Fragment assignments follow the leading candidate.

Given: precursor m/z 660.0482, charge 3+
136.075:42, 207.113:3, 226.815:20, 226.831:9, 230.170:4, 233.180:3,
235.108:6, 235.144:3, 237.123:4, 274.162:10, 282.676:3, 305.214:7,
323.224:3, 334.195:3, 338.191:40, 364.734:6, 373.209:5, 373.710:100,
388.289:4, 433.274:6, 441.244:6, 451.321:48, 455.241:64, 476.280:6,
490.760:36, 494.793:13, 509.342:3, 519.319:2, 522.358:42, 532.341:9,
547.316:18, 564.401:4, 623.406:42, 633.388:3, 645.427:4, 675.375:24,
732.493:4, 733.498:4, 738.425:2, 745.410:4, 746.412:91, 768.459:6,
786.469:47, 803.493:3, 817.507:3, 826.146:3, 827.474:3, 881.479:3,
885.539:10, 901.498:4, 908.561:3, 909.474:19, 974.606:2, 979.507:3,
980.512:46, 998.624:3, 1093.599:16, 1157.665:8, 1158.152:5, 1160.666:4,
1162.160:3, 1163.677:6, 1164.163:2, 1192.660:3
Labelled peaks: 451.32 y1 | 522.36 y2 | 623.41 y3 | 786.47 y4 | 885.54 y5 | 998.62 y6 | 476.28 b2 | 547.32 b3 | 675.38 b4 | 746.41 b5 | 909.47 b6 | 980.51 b7 | 1093.60 b8 | 1192.66 b9 | 768.46 y4-18 | 519.32 a3 | 881.48 a6 | 207.11 int. AY-28 | 235.11 int. AY | 136.08 imm. Y | 305.21 whole tag
Candidates: {"(tmtpro)-NGAQAYALVYTAK(tmtpro)": 0.99}
Mods: a TMTpro tag on the N-terminus and a TMTpro tag on K13
Elemental formula: C78[13C]14H146N18[15N]4O25
Mass error: +2.4 ppm
Intensity explained: 53%
Cleavages seen: 11 of 12
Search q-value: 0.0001
Species: Bdellovibrio bacteriovorus
Measured neutral mass: 1977.123 Da
Stretches of unproven order: N1-G2
Looks chimeric with: (tmtpro)-GAVITAVSPGSPALK(tmtpro) [z=3] - 433.27 b2 | 532.34 b3 | 564.40 y2 | 645.43 b4 | 732.49 y4 | 817.51 b6

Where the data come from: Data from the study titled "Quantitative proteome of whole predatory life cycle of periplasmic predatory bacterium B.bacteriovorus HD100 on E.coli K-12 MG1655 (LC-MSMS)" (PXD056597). The sample was obtained from Bdellovibrio bacteriovorus HD100. Sample details: strain: HD100 and K-12 MG1655; material: cell pellet; genotype: wild type; medium: Ca/HEPES buffer. Enzyme used for proteolysis: trypsin. Note that the instrument was Orbitrap Fusion Lumos.